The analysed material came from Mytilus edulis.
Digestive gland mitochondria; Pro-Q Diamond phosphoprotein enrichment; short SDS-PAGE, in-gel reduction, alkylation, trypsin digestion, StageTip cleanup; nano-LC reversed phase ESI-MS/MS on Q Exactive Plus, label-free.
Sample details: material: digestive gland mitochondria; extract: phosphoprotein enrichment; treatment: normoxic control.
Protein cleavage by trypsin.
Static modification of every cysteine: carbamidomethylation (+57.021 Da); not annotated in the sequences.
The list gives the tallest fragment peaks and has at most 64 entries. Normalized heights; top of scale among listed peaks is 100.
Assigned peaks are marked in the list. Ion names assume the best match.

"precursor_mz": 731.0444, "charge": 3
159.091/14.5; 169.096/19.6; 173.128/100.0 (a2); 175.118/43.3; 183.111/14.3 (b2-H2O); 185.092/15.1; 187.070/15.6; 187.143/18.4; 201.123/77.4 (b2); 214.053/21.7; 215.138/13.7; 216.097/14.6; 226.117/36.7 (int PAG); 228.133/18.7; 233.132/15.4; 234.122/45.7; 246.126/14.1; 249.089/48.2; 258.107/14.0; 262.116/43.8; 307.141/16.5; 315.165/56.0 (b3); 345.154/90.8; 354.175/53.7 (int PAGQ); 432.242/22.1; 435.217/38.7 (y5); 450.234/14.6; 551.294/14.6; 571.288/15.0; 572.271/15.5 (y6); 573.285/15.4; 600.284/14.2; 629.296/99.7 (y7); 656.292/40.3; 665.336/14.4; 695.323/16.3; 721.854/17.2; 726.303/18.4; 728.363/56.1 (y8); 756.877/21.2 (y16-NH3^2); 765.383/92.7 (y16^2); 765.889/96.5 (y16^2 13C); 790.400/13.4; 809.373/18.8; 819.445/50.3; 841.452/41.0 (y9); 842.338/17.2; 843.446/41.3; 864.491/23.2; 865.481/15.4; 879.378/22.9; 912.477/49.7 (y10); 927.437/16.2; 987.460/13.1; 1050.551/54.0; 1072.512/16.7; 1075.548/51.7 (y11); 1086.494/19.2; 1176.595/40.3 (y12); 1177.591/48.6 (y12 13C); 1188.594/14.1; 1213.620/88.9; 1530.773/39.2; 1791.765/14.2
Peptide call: SINFTVPAGQTYALVGHSGSGK
P(correct): 0.99
Lower-ranked matches: none found
Modified residues: none
Formula: C97H151N27O31
Calculated monoisotopic mass: 2190.1069 Da
Mass error: +2.0 ppm
Intensity explained: 46%
Cleavages seen: 11 of 21
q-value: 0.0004
From protein: ATP-binding cassette sub-family B member 6 (MEDL_62644, A0A8S3V123)
Protein's organism: Mytilus edulis
Precursor neutral mass: 2190.111 Da